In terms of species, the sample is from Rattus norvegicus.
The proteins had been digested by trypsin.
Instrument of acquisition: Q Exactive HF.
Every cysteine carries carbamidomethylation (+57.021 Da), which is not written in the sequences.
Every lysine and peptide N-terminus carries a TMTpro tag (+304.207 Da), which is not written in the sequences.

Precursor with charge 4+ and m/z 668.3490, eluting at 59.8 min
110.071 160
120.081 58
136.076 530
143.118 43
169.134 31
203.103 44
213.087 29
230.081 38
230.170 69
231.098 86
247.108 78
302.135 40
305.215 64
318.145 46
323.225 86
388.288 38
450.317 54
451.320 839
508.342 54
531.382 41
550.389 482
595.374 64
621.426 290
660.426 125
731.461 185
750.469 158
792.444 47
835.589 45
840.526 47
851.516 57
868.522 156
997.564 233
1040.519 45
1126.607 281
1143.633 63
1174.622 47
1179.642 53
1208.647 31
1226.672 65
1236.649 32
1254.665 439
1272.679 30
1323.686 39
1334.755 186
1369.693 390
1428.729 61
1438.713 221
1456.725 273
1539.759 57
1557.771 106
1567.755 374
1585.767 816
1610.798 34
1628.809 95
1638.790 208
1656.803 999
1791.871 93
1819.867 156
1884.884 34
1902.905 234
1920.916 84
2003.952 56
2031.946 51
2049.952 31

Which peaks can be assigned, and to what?
451.320 y1, 550.389 y2, 621.426 y3, 750.469 y4, 851.516 y5, 531.382 b2, 660.426 b3, 731.461 b4, 868.522 b5, 997.564 b6, 1126.607 b7, 1254.665 b8, 1369.693 b9, 1456.725 b10, 1585.767 b11, 1656.803 b12, 1819.867 b13, 1920.916 b14, 2049.952 b15, 1236.649 b8-H2O, 1438.713 b10-H2O, 1567.755 b11-H2O, 1638.790 b12-H2O, 1902.905 b14-H2O, 2031.946 b15-H2O, 840.526 a5, 1226.672 a8, 1428.729 a10, 1557.771 a11, 1628.809 a12, 1791.871 a13, 203.103 internal TE-CO, 213.087 internal TE-H2O, 231.098 internal TE, 302.135 internal TEA, 110.071 immonium H, 136.076 immonium Y, 305.215 cleaved tag

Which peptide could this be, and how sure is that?
LLEAHEEQN[+0.9840]SEAYTEAVK
Confidence: firm, 98%